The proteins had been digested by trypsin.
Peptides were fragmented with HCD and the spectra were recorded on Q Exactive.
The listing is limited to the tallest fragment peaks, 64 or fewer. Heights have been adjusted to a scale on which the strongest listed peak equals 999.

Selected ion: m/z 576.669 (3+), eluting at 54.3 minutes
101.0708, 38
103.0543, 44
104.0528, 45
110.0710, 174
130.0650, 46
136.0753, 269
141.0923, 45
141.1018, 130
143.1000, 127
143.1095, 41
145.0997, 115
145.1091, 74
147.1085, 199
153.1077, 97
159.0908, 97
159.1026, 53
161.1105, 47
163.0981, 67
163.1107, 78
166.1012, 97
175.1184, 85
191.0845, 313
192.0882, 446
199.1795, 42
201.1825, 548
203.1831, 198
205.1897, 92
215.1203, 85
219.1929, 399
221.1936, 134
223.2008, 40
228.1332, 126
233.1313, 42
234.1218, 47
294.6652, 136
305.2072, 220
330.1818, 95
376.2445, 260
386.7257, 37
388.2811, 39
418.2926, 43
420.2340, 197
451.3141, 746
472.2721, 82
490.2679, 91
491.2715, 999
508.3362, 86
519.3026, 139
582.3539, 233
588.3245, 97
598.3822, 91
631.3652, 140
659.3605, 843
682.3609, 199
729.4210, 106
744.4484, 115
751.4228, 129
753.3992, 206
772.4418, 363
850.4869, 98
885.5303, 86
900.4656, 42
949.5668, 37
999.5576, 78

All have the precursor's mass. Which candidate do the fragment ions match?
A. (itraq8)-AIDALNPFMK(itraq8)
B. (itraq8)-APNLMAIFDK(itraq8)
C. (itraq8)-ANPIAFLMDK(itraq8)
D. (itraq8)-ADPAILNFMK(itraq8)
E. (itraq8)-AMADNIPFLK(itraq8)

Answer: D ((itraq8)-ADPAILNFMK(itraq8)).

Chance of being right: 99%
Fragment matches:
491.2715	b2+
659.3605	b4+
451.3141	y1+
772.4418	b5+
376.2445	b1+
582.3539	y2+
305.2072	whole tag
631.3652	a4+
744.4484	a5+
729.4210	y3+
588.3245	b3+
885.5303	b6+
104.0528	immonium M